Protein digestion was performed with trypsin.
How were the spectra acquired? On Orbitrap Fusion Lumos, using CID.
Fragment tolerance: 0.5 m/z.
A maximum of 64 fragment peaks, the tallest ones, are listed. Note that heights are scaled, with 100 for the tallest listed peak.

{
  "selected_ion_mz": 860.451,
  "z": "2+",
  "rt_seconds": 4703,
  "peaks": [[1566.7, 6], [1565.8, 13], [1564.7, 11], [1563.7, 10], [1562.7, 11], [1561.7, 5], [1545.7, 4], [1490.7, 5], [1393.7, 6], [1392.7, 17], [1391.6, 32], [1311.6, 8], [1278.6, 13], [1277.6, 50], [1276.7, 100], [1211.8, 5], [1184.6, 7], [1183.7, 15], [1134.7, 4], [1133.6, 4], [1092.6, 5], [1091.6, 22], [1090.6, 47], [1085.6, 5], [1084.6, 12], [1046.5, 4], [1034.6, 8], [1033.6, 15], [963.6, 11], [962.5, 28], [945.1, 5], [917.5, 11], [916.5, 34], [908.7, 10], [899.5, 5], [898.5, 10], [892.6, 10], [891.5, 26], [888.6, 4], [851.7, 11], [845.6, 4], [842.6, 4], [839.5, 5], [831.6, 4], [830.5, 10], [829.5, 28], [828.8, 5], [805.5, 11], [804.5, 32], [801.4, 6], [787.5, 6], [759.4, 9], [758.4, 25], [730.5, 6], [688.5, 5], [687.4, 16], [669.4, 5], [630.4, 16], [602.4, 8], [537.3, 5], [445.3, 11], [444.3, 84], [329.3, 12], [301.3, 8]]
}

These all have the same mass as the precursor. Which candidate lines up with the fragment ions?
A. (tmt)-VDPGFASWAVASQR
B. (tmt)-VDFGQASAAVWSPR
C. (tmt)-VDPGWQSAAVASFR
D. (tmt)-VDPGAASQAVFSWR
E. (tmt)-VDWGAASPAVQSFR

E, sequence (tmt)-VDWGAASPAVQSFR.

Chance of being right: 99%
Peak identities: [(301.3, "a_1+"), (329.3, "b_1+"), (444.3, "b_2+"), (445.3, "b_2+ isotope"), (537.3, "y_4+"), (602.4, "a_3+"), (630.4, "b_3+"), (669.4, "b_4-H2O+"), (687.4, "b_4+"), (688.5, "b_4+ isotope"), (730.5, "a_5+"), (758.4, "b_5+"), (759.4, "b_5+ isotope"), (787.5, "y_7-NH3+"), (801.4, "a_6+"), (804.5, "y_7+"), (805.5, "y_7+ isotope"), (829.5, "b_6+"), (830.5, "b_6+ isotope"), (851.7, "p-H2O++"), (888.6, "a_7+"), (891.5, "y_8+"), (892.6, "y_8+ isotope"), (898.5, "b_7-H2O+"), (916.5, "b_7+"), (917.5, "b_7+ isotope"), (962.5, "y_9+"), (963.6, "y_9+ isotope"), (1033.6, "y_10+"), (1034.6, "y_10+ isotope"), (1084.6, "b_9+"), (1085.6, "b_9+ isotope"), (1090.6, "y_11+"), (1091.6, "y_11+ isotope"), (1183.7, "b_10+"), (1184.6, "b_10+ isotope"), (1276.7, "y_12+"), (1277.6, "y_12+ isotope"), (1311.6, "b_11+"), (1391.6, "y_13+"), (1392.7, "y_13+ isotope"), (1545.7, "b_13+")]